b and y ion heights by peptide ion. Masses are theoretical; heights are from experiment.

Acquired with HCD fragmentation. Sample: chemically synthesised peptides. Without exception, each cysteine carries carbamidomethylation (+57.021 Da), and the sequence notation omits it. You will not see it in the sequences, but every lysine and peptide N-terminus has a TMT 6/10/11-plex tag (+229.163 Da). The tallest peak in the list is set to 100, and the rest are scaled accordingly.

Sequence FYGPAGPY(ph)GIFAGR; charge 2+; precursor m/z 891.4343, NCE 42
175.119 35 y1
232.140 19 y2
303.178 18 y3
377.239 100 b1
450.246 20 y4
480.721 3 y8^2
509.231 2 y9^2
540.302 39 b2
563.330 5 y5
593.276 2 y11^2
597.323 43 b3
620.352 10 y6
694.376 5 b4
765.413 26 b5
822.435 34 b6
919.488 2 b7
960.434 9 y8
1017.455 15 y9
1088.492 5 y10
1185.545 5 y11
1219.539 5 b9
1242.567 5 y12
1332.623 2 b10
1405.630 4 y13

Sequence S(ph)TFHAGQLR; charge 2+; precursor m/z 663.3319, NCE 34
175.119 100 y1
288.203 12 y2
341.193 6 y6^2
391.675 8 b4^2
397.169 21 b1
427.194 8 b5^2
455.705 6 b6^2
473.283 31 y4
519.734 22 b7^2
544.320 47 y5
576.276 5 b8^2
681.379 46 y6
828.448 25 y7
929.495 39 y8

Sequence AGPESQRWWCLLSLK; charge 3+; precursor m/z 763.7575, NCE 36
301.207 31 b1
358.229 15 b2
376.276 100 y1
478.262 23 b7^2
489.360 31 y2
576.392 54 y3
584.324 23 b4
689.476 31 y4
744.356 15 b10^2
799.415 8 b6
800.898 15 b11^2
802.560 15 y5
853.474 23 y11^2
857.440 15 b12^2
900.956 15 b13^2
957.498 8 b14^2
962.591 23 y6
966.522 23 y13^2
995.033 31 y14^2
1148.670 15 y7
1334.749 8 y8

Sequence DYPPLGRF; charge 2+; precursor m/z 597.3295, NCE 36
166.086 5 y1
322.187 2 y2
343.703 1 y6^2
345.197 71 b1
379.209 4 y3
492.293 2 y4
508.260 100 b2
514.790 19 b7^2
589.346 13 y5
605.313 21 b3
686.398 47 y6
815.450 19 b5
849.462 96 y7
872.472 12 b6